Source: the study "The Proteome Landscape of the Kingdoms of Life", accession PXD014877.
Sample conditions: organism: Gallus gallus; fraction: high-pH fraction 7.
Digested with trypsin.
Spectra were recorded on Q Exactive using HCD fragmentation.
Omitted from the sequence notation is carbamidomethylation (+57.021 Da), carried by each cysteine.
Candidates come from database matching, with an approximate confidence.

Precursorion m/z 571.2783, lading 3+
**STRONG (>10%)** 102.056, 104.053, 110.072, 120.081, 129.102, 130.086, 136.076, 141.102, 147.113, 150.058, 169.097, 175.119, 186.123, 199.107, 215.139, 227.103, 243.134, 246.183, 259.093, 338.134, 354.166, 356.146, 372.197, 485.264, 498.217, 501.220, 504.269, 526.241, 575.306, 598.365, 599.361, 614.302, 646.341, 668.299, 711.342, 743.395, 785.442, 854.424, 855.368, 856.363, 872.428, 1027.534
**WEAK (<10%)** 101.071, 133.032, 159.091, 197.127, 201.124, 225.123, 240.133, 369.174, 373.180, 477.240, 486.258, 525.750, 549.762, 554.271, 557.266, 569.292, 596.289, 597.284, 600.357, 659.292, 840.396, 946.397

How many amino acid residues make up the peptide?
It contains 15 residues.

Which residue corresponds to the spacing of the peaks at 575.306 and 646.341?
The gap comes to 71.035. The residue that fits is alanine (A), residue mass 71.037.

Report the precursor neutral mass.
Using (m/z − 1.00728) × 3, the mass is 1710.813 Da.

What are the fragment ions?
m/z 147.11: y1
m/z 246.18: y2
m/z 504.27: y4
m/z 575.31: y5
m/z 646.34: y6
m/z 743.40: y7
m/z 372.20: y7^2
m/z 872.43: y8
m/z 549.76: y10^2
m/z 243.13: b2
m/z 485.26: b4
m/z 614.30: b5
m/z 711.34: b6
m/z 840.40: b7
m/z 129.10: y1-H2O
m/z 130.09: y1-NH3
m/z 486.26: y4-H2O
m/z 854.42: y8-H2O
m/z 225.12: b2-H2O
m/z 354.17: b3-H2O
m/z 596.29: b5-H2O
m/z 215.14: a2
m/z 141.10: int(PA-CO)
m/z 169.10: int(PA)
m/z 199.11: int(EP-CO)
m/z 227.10: int(EP)
m/z 240.13: int(PAA)
m/z 259.09: int(EE)
m/z 338.13: int(EPE-H2O)
m/z 356.15: int(EPE)
m/z 369.17: int(EPAA)
m/z 498.22: int(PAAEE)
m/z 501.22: int(EELE)
m/z 597.28: int(PAAEEV)
m/z 102.06: Imm-E

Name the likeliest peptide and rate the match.
IEELEPEEPAAEEVK, probability 0.99

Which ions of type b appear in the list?
b2, b4, b5, b6 and b7.

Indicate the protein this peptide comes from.
(E3-independent) E2 ubiquitin-conjugating enzyme (UBE2O, A0A8V1ACU3, Gallus gallus), residues 752 to 766.

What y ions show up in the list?
y1, y2, y4, y5, y6, y7, y8 and y10.

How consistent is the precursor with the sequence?
The theoretical value, m/z 571.2806, yields a relative error of -4.0 ppm.